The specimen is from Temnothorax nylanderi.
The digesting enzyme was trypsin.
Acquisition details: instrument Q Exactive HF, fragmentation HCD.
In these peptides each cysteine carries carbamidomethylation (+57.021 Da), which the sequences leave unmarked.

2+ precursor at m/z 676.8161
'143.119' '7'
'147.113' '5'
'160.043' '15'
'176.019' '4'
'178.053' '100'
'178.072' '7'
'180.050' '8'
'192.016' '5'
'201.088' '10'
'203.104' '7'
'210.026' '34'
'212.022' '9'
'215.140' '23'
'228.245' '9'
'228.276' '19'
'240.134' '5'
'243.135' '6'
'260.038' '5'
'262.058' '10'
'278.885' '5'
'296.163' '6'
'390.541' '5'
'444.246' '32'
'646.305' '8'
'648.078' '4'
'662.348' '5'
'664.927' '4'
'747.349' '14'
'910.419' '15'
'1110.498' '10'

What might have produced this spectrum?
{"ELAEYTSDPAEK": "almost certain"}

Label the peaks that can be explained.
ion	m/z
y(1)	147.113
a(2)	215.140
b(2)	243.135
b(3)-H2O	296.163
y(4)	444.246
y(6)	646.305
y(7)	747.349
y(8)	910.419
y(10)	1110.498

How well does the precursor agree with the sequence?
The mass error is +2.4 ppm, as the calculated m/z is 676.8144.

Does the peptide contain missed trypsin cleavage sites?
There are none.

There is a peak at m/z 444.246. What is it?
It is y(4) at m/z 444.246: the last 4 residues (PAEK), charge 1+.